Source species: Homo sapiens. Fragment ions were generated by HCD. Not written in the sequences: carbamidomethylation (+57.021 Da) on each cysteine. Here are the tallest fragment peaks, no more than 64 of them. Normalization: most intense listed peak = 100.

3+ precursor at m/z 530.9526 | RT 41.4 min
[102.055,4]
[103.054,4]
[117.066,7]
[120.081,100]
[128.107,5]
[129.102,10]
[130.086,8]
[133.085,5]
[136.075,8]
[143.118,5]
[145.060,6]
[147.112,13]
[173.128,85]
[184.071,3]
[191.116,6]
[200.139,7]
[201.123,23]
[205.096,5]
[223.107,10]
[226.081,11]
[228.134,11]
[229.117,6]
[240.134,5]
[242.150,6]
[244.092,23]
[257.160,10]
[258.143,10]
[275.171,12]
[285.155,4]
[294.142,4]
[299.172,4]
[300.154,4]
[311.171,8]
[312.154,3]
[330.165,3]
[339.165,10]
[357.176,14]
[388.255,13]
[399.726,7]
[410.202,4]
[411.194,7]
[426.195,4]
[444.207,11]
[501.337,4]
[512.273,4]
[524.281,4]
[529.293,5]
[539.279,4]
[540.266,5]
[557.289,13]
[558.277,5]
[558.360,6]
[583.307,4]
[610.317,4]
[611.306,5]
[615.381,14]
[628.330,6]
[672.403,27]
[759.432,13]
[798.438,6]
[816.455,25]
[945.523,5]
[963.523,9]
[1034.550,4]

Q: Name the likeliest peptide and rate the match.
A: SIENIAFGSGGGLLQK
Confidence: 0.99

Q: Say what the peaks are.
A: 120.081 -> Imm-F | 173.128 -> a(2)+ | 672.403 -> y(7)+ | 816.455 -> y(9)+ | 201.123 -> b(2)+ | 244.092 -> internal EN | 357.176 -> internal IEN | 615.381 -> y(6)+ | 147.112 -> y(1)+ | 557.289 -> b(5)+ | 388.255 -> y(3)+ | 759.432 -> y(8)+ | 275.171 -> y(2)+ | 444.207 -> b(4)+ | 226.081 -> internal EN-H2O | 228.134 -> internal NI | 129.102 -> y(1)-H2O+ | 258.143 -> y(2)-NH3+ | 257.160 -> y(2)-H2O+ | 339.165 -> internal IEN-H2O | 963.523 -> y(10)+ | 130.086 -> y(1)-NH3+ | 117.066 -> internal GS-CO | 399.726 -> y(9)-H2O++ | 200.139 -> internal NI-CO | 145.060 -> internal GS | 242.150 -> internal LQ | 798.438 -> y(9)-H2O+ | 628.330 -> b(6)+ | 558.360 -> y(5)+ | 611.306 -> b(6)-NH3+ | 205.096 -> internal FG | 529.293 -> a(5)+ | 540.266 -> b(5)-NH3+ | 299.172 -> internal NIA | 285.155 -> internal GGGL | 610.317 -> b(6)-H2O+ | 102.055 -> Imm-E | 426.195 -> b(4)-H2O+ | 539.279 -> b(5)-H2O+ | 501.337 -> y(4)+ | 312.154 -> b(3)-H2O+ | 330.165 -> b(3)+

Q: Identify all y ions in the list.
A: y1, y2, y3, y4, y5, y6, y7, y8, y9 and y10.

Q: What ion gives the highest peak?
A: Identity of m/z 120.081: Imm-F - the immonium ion of phenylalanine.

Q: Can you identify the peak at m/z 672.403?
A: m/z: 672.403 | Ion: y(7)+ | Description: the last 7 residues (GGGLLQK), charge 1+

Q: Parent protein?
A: Nicotinamide phosphoribosyltransferase (NAMPT, P43490), residues 374 to 389.